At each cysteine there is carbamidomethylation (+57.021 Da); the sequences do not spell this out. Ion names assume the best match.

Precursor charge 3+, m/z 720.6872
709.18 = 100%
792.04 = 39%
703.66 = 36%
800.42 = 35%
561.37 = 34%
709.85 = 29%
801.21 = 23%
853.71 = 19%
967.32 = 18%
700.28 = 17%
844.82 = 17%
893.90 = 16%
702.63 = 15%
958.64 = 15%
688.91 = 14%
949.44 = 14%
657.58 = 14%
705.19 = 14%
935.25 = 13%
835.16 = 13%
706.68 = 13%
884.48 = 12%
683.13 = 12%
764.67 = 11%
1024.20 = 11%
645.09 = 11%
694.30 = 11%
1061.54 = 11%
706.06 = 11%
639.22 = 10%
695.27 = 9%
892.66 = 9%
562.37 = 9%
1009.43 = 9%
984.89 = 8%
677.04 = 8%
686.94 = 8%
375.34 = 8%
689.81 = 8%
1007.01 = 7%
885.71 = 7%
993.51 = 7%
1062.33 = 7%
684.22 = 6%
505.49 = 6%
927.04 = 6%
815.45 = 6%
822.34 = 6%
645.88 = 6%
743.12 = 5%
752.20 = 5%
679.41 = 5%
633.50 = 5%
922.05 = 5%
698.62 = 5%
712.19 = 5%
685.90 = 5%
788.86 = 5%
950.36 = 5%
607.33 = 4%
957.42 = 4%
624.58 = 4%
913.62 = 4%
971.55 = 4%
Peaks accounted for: 375.34 y3 +TVR | 561.37 y5 +GE | 853.71 y15(2+) | 1024.20 y18(2+) +NNI | 683.13 y18(3+) | 657.58 b11(2+) | 685.90 b12(2+) +G | 743.12 b13(2+) +N | 800.42 b14(2+) +D | 893.90 b16(2+) +GE | 993.51 b18(2+) +TV | 884.48 b16-H2O(2+) | 645.09 y12(2+) or y17(3+) | 967.32 y17(2+) or b8-H2O | 562.37 y5+i
Suggested sequence: LNNILEHISIQGNDGETVR plus a calcium ion in place of two protons (+37.947 Da), site not determined
Assignment confidence: 0.90

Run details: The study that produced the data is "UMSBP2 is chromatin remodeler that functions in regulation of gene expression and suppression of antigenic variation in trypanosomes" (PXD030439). The sample comes from Trypanosoma brucei. Sample details: material: cell lysate; treatment: affinity pull-down with TbUMSBP2 bait; extract: high-salt eluate, SDS-PAGE gel band, tryptic digest. The digesting enzyme was trypsin. MS/MS on LTQ Orbitrap, fragmentation by CID. Fragment m/z values are accurate only to about 0.5.